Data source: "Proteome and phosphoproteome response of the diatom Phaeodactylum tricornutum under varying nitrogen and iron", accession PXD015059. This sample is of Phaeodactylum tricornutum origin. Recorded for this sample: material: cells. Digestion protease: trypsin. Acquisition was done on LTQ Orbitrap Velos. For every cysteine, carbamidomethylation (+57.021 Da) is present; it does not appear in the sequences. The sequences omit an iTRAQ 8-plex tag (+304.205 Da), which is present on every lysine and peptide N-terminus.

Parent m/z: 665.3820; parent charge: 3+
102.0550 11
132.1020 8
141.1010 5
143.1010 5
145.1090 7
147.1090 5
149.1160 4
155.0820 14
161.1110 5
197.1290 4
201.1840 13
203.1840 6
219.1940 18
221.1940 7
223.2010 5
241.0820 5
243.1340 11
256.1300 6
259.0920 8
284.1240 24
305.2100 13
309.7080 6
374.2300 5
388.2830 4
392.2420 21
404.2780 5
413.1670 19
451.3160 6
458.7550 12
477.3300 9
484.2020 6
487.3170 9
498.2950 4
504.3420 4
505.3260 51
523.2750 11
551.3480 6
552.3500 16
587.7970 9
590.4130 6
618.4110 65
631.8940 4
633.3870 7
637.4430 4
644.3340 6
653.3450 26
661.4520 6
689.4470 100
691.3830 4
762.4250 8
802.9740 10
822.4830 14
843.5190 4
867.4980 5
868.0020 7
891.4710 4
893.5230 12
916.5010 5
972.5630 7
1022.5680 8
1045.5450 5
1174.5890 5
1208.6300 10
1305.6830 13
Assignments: E immonium 102.0550, y1 132.1020, int(PG) 155.0820, int(EE-18) 241.0820, y2-18 243.1340, int(EE) 259.0920, int(PGE) 284.1240, whole tag 305.2100, b1 392.2420, int(PGEE) 413.1670, a2 477.3300, int(PGEEA) 484.2020, b2-18 487.3170, int(AK) 504.3420, b2 505.3260, a3 590.4130, b3 618.4110, int(EAK) 633.3870, y9-18(2+) 644.3340, y9(2+) 653.3450, a4 661.4520, b4 689.4470, int(EEAK) 762.4250, b10(2+) 802.9740, y4 822.4830, b6 843.5190, b11(2+) 867.4980, b11(2+) iso1 868.0020, y5 893.5230, int(PGEEAK) 916.5010, b7 972.5630, y6 1022.5680, y8 1208.6300, y9 1305.6830
Top hit: SILAPGEEAKQ[Deamidated]EL
Confidence: 99%
Modifications: deamidation on Q11
Theoretical neutral mass: 1993.1193 Da
Error: +2.4 ppm
Intensity explained: 73%
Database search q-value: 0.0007
Protein: J domain-containing protein (PHATRDRAFT_18036, B7FRV0)
Position in protein: 373-385
Neutral mass: 1993.124 Da